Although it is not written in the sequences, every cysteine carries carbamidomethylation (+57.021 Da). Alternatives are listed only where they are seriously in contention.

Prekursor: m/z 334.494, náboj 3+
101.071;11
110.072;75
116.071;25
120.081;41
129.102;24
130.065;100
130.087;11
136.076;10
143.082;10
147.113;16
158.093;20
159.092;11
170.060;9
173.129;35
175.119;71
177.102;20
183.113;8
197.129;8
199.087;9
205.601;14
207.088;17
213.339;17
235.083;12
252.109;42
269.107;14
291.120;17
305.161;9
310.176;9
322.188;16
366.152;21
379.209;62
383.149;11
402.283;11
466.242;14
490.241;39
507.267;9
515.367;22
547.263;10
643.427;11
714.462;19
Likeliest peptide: HNWGQGFR, probability 99%
Measured neutral mass: 1000.460 Da
Fragment matches:
101.071;11 = immonium Q
110.072;75 = immonium H
116.071;25 = unassigned
120.081;41 = immonium F
129.102;24 = unassigned
130.065;100 = unassigned
130.087;11 = unassigned
136.076;10 = unassigned
143.082;10 = unassigned
147.113;16 = unassigned
158.093;20 = y1-NH3
159.092;11 = immonium W
170.060;9 = unassigned
173.129;35 = unassigned
175.119;71 = y1
177.102;20 = unassigned
183.113;8 = unassigned
197.129;8 = unassigned
199.087;9 = unassigned
205.601;14 = unassigned
207.088;17 = unassigned
213.339;17 = unassigned
235.083;12 = b2-NH3
252.109;42 = b2
269.107;14 = unassigned
291.120;17 = unassigned
305.161;9 = y2-NH3
310.176;9 = unassigned
322.188;16 = y2
366.152;21 = unassigned
379.209;62 = y3
383.149;11 = unassigned
402.283;11 = unassigned
466.242;14 = unassigned
490.241;39 = y4-NH3
507.267;9 = y4
515.367;22 = unassigned
547.263;10 = y5-NH3
643.427;11 = unassigned
714.462;19 = unassigned
Likely co-fragmented peptide: STVAQLVKR, charge 3, m/z 334.54; its peaks: 402.283 = y3, 515.367 = y4, 643.427 = y5, 714.462 = y6

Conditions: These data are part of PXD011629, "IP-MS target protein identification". The proteins had been digested by trypsin. The fragments were produced by HCD.